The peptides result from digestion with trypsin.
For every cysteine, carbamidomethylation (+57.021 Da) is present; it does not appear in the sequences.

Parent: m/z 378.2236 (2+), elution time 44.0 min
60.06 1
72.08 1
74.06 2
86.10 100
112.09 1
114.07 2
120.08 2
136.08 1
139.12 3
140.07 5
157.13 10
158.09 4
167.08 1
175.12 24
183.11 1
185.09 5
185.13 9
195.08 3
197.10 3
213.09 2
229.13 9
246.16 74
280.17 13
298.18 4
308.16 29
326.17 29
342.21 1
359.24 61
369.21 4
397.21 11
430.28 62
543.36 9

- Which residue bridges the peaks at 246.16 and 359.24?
  A residue mass of 113.08, that of leucine or isoleucine (L/I), matches the observed gap of 113.08.

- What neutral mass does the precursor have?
  The m/z less the proton mass (1.00728), all multiplied by 2, is 754.433 Da.

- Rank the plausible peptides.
  [-17.0265]-QTLAIAR (99%)

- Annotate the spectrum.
  86.10 = immonium L/I | 246.16 = y2 | 430.28 = y4 | 359.24 = y3 | 308.16 = b3-H2O | 326.17 = b3 | 175.12 = y1 | 397.21 = b4 | 157.13 = int(LA-CO) | 185.13 = int(LA) | 229.13 = y2-NH3 | 543.36 = y5 | 185.09 = a2 | 298.18 = a3 | 369.21 = a4 | 158.09 = y1-NH3 | 195.08 = b2-H2O | 213.09 = b2 | 74.06 = immonium T | 342.21 = y3-NH3 | 112.09 = immonium R-NH3

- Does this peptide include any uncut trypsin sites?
  No, none.

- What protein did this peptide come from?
  Actin-related protein 2/3 complex subunit (SMACR_04839, A0A8S8ZTJ1), residues 24 to 30.

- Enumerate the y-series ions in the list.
  y1, y2, y3, y4 and y5.